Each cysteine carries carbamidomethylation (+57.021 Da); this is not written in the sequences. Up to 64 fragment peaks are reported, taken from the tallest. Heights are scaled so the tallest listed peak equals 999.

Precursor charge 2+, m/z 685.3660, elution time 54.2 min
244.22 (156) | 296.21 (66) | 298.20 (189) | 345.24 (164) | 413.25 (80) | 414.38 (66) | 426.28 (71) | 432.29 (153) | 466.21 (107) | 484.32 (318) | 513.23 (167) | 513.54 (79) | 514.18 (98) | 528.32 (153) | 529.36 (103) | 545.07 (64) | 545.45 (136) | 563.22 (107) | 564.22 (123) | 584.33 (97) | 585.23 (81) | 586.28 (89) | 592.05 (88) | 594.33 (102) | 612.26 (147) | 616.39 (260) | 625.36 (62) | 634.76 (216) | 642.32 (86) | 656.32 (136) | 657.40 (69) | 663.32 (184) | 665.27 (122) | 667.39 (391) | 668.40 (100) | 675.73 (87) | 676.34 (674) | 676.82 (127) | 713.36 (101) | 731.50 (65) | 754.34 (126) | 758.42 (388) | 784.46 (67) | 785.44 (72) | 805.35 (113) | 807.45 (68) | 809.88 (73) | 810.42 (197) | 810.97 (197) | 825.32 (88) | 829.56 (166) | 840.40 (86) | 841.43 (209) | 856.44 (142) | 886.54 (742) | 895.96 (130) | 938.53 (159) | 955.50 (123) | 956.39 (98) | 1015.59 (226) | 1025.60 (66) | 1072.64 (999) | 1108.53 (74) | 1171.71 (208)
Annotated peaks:
y2 244.22
y3 345.24
y4 432.29
y5 545.45
y6 616.39
y8 758.42
y9 829.56
y10 886.54
y11 1015.59
y12 1072.64
y13 1171.71
b3 298.20
b5 484.32
b7 612.26
b9 754.34
b10 825.32
b11 938.53
b12 1025.60
y5-17 528.32
b5-18 466.21
b7-18 594.33
b10-18 807.45
b13-18 1108.53
a6 513.23
a7 584.33
prec-18^2+ 676.34
Candidates, best first:
1) TPVGEGAAAAISTPK, probability 0.99
Modifications: none; Formula: C59H100N16O21; Share of listed intensity explained: 58%; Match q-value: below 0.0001; Protein's organism: Prymnesium parvum; Neutral mass: 1368.717 Da; Residues the ladder does not order: T1-P2, P14-K15

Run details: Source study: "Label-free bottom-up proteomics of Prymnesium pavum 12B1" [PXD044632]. Organism(s): Prymnesium parvum. The sample: strain: 12B1; material: lyophilized cell pellet; extract: tryptic peptides (urea/SDS lysate). Protein cleavage by trypsin. Instrument and fragmentation method: Orbitrap Fusion, CID. Fragment tolerance: 0.5 m/z.